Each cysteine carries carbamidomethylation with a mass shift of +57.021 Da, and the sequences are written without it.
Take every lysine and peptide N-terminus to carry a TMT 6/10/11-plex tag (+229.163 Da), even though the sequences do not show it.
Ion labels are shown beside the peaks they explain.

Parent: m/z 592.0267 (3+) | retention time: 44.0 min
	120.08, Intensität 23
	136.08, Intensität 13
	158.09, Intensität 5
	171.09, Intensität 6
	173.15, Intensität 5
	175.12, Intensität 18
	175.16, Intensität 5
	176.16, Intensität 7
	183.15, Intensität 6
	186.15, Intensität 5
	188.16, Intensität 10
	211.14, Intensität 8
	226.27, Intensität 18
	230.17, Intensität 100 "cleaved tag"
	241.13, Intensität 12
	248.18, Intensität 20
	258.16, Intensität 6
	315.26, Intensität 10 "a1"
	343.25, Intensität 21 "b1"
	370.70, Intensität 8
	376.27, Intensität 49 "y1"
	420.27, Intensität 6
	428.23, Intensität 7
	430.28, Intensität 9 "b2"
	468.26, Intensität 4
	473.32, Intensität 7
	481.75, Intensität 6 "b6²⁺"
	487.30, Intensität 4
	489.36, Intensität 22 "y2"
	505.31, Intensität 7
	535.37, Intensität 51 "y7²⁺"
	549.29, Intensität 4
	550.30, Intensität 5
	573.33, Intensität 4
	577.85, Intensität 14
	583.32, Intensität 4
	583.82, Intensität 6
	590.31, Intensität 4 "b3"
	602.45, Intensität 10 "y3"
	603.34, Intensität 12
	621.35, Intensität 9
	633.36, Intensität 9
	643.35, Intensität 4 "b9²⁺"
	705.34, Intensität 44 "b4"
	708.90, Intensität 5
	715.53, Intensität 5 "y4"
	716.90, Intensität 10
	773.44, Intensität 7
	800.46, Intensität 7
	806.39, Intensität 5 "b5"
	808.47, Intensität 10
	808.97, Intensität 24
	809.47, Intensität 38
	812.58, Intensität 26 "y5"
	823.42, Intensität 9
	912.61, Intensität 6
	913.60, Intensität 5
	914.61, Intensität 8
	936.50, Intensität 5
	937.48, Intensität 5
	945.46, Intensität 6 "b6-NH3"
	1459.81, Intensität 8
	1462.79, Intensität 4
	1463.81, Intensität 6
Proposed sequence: LSCDTRPLILK, probability 0.99
Molecular formula: C73[13C]8H142N18[15N]2O21S
Precursor mass error: -0.3 ppm
Explained intensity: 46%
Cleavages seen: 10 of 10
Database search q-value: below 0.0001
Measured neutral mass: 1773.058 Da

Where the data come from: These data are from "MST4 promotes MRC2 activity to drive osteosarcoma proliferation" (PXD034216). Sample origin: Homo sapiens. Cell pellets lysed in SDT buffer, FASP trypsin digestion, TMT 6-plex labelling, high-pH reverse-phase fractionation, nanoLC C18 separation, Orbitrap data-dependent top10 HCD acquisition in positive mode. The sample: strain: SaOS-2; material: osteosarcoma cells; tmt mix: MST4 overexpression and empty vector control, three replicates each. The protease used was trypsin. Acquired on Orbitrap Fusion with HCD.